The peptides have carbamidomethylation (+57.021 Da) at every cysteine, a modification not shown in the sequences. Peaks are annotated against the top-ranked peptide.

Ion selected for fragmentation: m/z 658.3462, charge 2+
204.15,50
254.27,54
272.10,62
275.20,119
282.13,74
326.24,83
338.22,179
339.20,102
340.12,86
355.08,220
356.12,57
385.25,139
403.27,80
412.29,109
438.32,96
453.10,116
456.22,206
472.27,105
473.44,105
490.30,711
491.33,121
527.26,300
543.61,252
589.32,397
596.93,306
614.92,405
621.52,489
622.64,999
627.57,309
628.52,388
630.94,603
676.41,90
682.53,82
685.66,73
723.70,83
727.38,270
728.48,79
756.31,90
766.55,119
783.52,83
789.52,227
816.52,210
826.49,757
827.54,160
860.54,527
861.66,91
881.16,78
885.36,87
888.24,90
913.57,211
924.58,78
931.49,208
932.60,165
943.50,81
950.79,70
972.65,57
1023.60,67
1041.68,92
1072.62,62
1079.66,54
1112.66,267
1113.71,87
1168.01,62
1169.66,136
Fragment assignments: 204.15 = y2, 275.20 = y3, 403.27 = y4, 490.30 = y5, 589.32 = y6, 789.52 = y8, 860.54 = y9, 931.49 = y10, 272.10 = b3, 385.25 = b4, 456.22 = b5, 527.26 = b6, 727.38 = b8, 826.49 = b9, 913.57 = b10, 1041.68 = b11, 1112.66 = b12, 1169.66 = b13, 472.27 = y5-H2O, 254.27 = b3-H2O, 438.32 = b5-H2O, 1023.60 = b11-H2O, 491.33 = y5 isotope, 728.48 = b8 isotope, 827.54 = b9 isotope, 861.66 = y9 isotope, 1113.71 = b12 isotope
First choice: AAELAAEAVSQAGK [99%]
Formula: C55H94N16O21
Explained intensity: 46%
Neutral mass: 1314.678 Da
Residues the ladder does not order: A1-E3, E7-A8

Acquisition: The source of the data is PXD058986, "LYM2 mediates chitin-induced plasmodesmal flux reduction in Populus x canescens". In terms of species, the sample is from Populus tremula x Populus alba. Recorded for this sample: strain: INRA 717-1B4; material: leaf; extract: chitin bead affinity pull-down, SDS-PAGE gel slice in-gel tryptic digest. The proteins were cleaved with trypsin. Which instrument? LTQ Orbitrap Velos. MS2 resolution: low (0.5 m/z tolerance).